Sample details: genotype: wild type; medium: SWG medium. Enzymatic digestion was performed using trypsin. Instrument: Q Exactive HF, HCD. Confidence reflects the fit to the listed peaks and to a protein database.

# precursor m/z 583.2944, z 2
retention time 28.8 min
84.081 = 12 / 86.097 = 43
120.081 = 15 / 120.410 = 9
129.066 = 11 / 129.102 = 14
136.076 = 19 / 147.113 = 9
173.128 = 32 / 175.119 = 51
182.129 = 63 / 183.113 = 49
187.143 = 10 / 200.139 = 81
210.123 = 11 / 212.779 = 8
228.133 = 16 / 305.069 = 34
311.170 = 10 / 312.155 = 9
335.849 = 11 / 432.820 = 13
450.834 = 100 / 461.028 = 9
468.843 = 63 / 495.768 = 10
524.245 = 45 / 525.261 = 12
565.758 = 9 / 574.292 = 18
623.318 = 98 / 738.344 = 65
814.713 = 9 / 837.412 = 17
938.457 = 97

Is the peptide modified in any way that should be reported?
None to report.

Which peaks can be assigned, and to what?
| m/z | ion |
|---|---|
| 175.119 | y1 |
| 524.245 | y4 |
| 623.318 | y5 |
| 312.155 | y5^2 |
| 738.344 | y6 |
| 837.412 | y7 |
| 938.457 | y8 |
| 228.133 | b2 |
| 210.123 | b2-18 |
| 311.170 | b3-18 |
| 525.261 | b5-18 |
| 200.139 | a2 |
| 574.292 | precursor-18^2 |
| 136.076 | imm(Y) |

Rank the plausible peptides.
QVTVDVGYER (near certain, 99%)

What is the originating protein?
Actin-related protein 3 (SMACR_02441, A0A8S8ZND9), residues 286 to 295.